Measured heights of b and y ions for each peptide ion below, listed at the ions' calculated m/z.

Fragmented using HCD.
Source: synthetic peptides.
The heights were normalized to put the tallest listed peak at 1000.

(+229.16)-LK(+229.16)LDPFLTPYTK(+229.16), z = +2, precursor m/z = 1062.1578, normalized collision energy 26
(343.254 | 30) = b1
(376.276 | 80) = y1
(477.323 | 40) = y2
(693.942 | 20) = b8^2
(700.512 | 60) = b2
(737.440 | 300) = y4
(813.596 | 60) = b3
(838.487 | 100) = y5
(874.524 | 30) = b11^2
(891.034 | 50) = y11^2
(928.623 | 1000) = b4
(951.571 | 30) = y6
(1172.744 | 20) = b6
(1195.692 | 880) = y8
(1285.828 | 70) = b7
(1310.719 | 50) = y9
(1386.876 | 160) = b8
(1423.803 | 30) = y10
(1646.992 | 30) = b10
(1748.040 | 30) = b11
(1781.061 | 10) = y11

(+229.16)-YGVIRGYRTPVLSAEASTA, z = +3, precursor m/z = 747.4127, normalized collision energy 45
(191.103 | 1000) = y2
(278.135 | 35) = y3
(393.234 | 435) = b1
(409.758 | 188) = b5^2
(438.269 | 59) = b6^2
(450.255 | 624) = b2
(519.800 | 118) = b7^2
(549.323 | 824) = b3
(597.851 | 106) = b8^2
(662.407 | 282) = b4
(696.901 | 82) = b10^2
(746.435 | 118) = b11^2
(802.977 | 71) = b12^2
(818.509 | 82) = b5
(846.493 | 235) = b13^2
(882.012 | 71) = b14^2
(924.502 | 129) = y18^2
(946.533 | 106) = b15^2
(1038.593 | 71) = b7

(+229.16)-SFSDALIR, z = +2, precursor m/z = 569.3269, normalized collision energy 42
(175.119 | 820) = y1
(288.203 | 80) = y2
(317.202 | 160) = b1
(401.287 | 40) = y3
(464.271 | 80) = b2
(472.324 | 800) = y4
(551.303 | 80) = b3
(587.351 | 30) = y5
(666.330 | 1000) = b4
(674.383 | 60) = y6
(737.367 | 720) = b5
(821.452 | 70) = y7
(850.451 | 290) = b6

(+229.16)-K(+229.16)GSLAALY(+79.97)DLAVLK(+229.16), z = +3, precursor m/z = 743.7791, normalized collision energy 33
(294.218 | 20) = b1^2
(322.728 | 30) = b2^2
(366.244 | 40) = b3^2
(376.276 | 490) = y1
(422.786 | 110) = b4^2
(458.305 | 340) = b5^2
(489.360 | 550) = y2
(493.824 | 410) = b6^2
(550.366 | 410) = b7^2
(587.428 | 40) = b1
(588.428 | 460) = y3
(659.465 | 460) = y4
(671.880 | 260) = b8^2
(729.394 | 1000) = b9^2
(772.549 | 100) = y5
(785.936 | 530) = b10^2
(821.455 | 580) = b11^2
(821.955 | 420) = y13^2
(844.566 | 20) = b4
(870.989 | 240) = b12^2
(887.576 | 120) = y6
(915.603 | 70) = b5
(927.531 | 70) = b13^2
(986.640 | 60) = b6
(1130.606 | 100) = y7
(1243.690 | 60) = y8
(1314.727 | 50) = y9